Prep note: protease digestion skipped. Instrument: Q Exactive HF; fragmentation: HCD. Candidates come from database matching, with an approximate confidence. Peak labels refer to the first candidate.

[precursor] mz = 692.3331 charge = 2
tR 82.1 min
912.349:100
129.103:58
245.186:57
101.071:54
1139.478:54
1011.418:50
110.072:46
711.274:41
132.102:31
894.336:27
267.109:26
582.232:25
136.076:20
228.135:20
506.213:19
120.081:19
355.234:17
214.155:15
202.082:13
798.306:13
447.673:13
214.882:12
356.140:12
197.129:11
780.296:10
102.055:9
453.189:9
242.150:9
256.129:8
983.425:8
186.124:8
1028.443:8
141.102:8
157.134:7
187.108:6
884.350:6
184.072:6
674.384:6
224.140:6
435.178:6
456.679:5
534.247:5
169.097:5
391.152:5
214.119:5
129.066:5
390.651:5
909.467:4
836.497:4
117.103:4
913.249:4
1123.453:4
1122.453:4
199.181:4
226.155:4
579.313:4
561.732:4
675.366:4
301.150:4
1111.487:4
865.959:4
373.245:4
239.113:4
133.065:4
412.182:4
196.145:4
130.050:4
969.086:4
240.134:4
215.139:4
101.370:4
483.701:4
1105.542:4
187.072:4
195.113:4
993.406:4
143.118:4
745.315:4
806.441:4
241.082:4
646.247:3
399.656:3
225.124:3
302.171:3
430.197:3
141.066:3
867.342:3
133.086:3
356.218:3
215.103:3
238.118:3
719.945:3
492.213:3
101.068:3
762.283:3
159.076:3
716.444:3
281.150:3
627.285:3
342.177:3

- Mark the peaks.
  y1 +L: 132.102
y2 +I: 245.186
y3 +Q: 373.245
b2 +HE: 267.109
b3 +W: 453.189
b4 +E: 582.232
b5 +E: 711.274
b5^2: 356.140
b6 +S: 798.306
b6^2: 399.656
b7 +N: 912.349
b7^2: 456.679
b8 +V: 1011.418
b8^2: 506.213
b9 +Q: 1139.478
y3-H2O: 355.234
y3-NH3: 356.218
b3-H2O: 435.178
b6-H2O: 780.296
b6-H2O^2: 390.651
b7-H2O: 894.336
b7-H2O^2: 447.673
b8-H2O: 993.406
b9-NH3: 1122.453
b9-NH3^2: 561.732
a2: 239.113
a7: 884.350
a8: 983.425
a9: 1111.487
SN-H2O internal: 184.072
NV-CO internal: 186.124
SN internal: 202.082
NV internal: 214.119
QI-CO internal: 214.155
VQ internal: 228.135
QI internal: 242.150
SNV internal: 301.150
NVQ internal: 342.177
ESNV internal: 430.197
Imm-Q: 101.071
Imm-E: 102.055
Imm-H: 110.072
b9-NH3+i: 1123.453

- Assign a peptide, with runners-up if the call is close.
  HEWEESNVQIL 99%

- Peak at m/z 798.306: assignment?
  That peak, m/z 798.306, is b6: the first 6 residues (HEWEES), charge 1+.

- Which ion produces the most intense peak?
  The ion b7 accounts for m/z 912.349: the first 7 residues (HEWEESN), charge 1+.

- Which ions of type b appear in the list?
  b2, b3, b4, b5, b6, b7, b8 and b9.

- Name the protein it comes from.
  Zinc finger C3H1 domain-containing protein (ZFC3H1, O60293), residues 1880 to 1890.